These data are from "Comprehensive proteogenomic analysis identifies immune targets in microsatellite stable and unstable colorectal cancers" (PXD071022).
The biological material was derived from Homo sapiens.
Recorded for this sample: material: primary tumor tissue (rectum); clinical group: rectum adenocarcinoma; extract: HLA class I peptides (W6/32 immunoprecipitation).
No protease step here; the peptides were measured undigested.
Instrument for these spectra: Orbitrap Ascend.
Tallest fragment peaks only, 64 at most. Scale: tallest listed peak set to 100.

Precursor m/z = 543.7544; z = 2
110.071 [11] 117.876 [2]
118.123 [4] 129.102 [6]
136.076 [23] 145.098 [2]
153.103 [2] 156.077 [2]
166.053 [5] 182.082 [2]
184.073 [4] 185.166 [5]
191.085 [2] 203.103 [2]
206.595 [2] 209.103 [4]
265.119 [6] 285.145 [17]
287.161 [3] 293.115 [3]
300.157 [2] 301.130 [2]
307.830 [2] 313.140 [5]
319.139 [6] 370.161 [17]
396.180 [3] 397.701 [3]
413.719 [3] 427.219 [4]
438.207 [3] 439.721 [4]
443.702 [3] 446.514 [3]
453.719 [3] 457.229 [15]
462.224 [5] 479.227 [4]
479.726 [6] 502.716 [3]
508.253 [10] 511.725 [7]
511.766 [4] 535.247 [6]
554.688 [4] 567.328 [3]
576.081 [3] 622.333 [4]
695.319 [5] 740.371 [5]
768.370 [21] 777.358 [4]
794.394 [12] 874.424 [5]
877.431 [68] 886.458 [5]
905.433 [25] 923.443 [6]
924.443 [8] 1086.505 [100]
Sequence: YEGRVYHY
Assignment confidence: 0.95
Modifications: none
Chemical formula: C51H67N13O14
Calculated mass: 1085.4930 Da
Cleavages seen: 4 of 7
Observed mass: 1085.494 Da
Residues whose order the peaks leave open: G3-Y6
Peak labels: {"182.082": "y1", "319.139": "y2", "794.394": "y6", "397.701": "y6²⁺", "923.443": "y7", "462.224": "y7²⁺", "293.115": "b2", "768.370": "b6", "905.433": "b7", "301.130": "y2-H2O", "265.119": "a2", "740.371": "a6", "877.431": "a7", "535.247": "precursor-NH3²⁺", "1086.505": "precursor", "110.071": "immonium H", "136.076": "immonium Y"}